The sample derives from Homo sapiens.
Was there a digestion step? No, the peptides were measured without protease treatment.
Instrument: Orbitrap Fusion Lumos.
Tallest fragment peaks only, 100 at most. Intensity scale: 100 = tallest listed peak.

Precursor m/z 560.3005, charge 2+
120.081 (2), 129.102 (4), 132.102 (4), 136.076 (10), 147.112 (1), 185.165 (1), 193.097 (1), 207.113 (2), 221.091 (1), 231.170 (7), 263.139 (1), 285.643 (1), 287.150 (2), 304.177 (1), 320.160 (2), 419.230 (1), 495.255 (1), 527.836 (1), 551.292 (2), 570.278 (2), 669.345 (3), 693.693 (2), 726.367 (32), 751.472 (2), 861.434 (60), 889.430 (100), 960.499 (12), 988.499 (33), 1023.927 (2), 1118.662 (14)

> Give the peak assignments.
132.10  y1
231.17  y2
304.18  b2
570.28  b4
285.64  b4++
669.35  b5
726.37  b6
889.43  b7
988.50  b8
287.15  b2-NH3
861.43  a7
960.50  a8
551.29  prec-H2O++
193.10  GY-CO internal
221.09  GY internal
263.14  YV internal
320.16  VGY internal
419.23  VGYV internal
120.08  immonium F
136.08  immonium Y

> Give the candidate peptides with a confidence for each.
FRHEVGYVL
Posterior probability: 99%

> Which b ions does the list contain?
b2, b4, b5, b6, b7 and b8.

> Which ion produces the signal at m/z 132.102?
The ion y1 accounts for m/z 132.102: the last residue (L), charge 1+.

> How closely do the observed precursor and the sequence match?
By calculation the m/z is 560.3009, which means an error of -0.7 ppm.